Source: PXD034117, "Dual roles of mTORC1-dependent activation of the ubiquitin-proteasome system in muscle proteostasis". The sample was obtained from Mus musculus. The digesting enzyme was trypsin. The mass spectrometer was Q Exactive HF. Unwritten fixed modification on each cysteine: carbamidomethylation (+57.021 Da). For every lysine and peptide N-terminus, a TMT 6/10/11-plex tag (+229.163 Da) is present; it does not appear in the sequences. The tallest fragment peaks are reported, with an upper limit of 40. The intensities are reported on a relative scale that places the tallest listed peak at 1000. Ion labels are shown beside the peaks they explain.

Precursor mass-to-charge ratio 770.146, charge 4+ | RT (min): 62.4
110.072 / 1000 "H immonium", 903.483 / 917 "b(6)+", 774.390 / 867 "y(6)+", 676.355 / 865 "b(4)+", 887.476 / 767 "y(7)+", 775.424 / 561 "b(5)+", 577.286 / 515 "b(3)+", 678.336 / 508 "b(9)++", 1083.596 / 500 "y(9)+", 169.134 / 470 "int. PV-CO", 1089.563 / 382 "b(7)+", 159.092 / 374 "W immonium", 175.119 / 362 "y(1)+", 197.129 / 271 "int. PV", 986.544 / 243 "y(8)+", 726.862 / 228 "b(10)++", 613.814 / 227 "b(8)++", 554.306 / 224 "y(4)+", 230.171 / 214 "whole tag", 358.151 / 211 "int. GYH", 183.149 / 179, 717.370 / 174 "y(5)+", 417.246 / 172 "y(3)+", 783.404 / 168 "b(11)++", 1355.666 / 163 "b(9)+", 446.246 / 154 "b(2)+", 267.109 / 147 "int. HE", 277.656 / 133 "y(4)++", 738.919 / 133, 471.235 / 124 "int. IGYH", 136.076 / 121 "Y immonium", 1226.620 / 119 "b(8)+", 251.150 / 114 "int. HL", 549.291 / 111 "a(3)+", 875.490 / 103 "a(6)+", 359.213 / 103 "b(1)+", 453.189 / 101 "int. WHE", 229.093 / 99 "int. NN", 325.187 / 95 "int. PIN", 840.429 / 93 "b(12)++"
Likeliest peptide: ESMVVQWHEPINNGGSPVIGYHLER
How sure: very strong
Other candidates: n/a
Formula: C134[13C]4H210N37[15N]O40S | Share of listed intensity explained: 97% | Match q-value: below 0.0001 | From protein: Titin (Ttn, A2ASS6) | Protein's organism: Mus musculus | Residues whose order the peaks leave open: N13-S16, L23-E24